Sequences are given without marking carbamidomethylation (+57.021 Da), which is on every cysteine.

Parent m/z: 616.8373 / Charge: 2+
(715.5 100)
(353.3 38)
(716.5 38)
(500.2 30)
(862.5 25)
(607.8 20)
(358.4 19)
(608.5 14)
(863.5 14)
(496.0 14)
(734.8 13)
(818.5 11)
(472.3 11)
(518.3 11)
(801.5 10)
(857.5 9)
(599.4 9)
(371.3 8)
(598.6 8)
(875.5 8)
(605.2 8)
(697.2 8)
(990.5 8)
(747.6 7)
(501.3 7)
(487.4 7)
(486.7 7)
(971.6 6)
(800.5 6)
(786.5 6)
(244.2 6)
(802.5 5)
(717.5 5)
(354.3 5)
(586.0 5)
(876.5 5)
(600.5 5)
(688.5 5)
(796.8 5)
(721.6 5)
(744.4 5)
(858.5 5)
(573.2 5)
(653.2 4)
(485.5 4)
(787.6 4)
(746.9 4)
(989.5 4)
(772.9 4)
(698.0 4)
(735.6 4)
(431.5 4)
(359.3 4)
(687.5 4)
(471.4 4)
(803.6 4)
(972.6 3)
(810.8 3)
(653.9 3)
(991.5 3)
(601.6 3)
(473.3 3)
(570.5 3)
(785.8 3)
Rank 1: ELQFPFINPK (99%)
Mods: none
Error: -0.1 ppm
Share of listed intensity explained: 60%
Stretches of unproven order: E1-L2, P5-F6, P9-K10
Fragment ions:
715.5: y6
353.3: b3-H2O
716.5: y6 isotope
500.2: b4-H2O
862.5: y7
607.8: precursor-H2O^2
358.4: y3 or y6^2
863.5: y7 isotope
496.0: y8^2
518.3: b4
857.5: b7-H2O
371.3: b3
875.5: b7
990.5: y8
971.6: b8-H2O
244.2: y2
876.5: b7 isotope
744.4: b6-H2O
989.5: b8
471.4: y4
991.5: y8 isotope

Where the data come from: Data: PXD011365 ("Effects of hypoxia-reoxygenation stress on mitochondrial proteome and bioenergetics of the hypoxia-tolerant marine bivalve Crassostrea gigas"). Taxon: Magallana gigas. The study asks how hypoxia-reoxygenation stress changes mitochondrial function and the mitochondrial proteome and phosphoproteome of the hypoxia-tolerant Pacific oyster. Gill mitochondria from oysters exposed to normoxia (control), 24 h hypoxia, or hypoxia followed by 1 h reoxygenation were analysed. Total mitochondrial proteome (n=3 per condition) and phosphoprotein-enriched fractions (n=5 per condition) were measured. Sample conditions: material: gill mitochondria; extract: phosphoprotein-enriched mitochondrial proteins. The proteins underwent trypsin digestion. Fragments were measured at unit resolution, so match them within 0.5 m/z.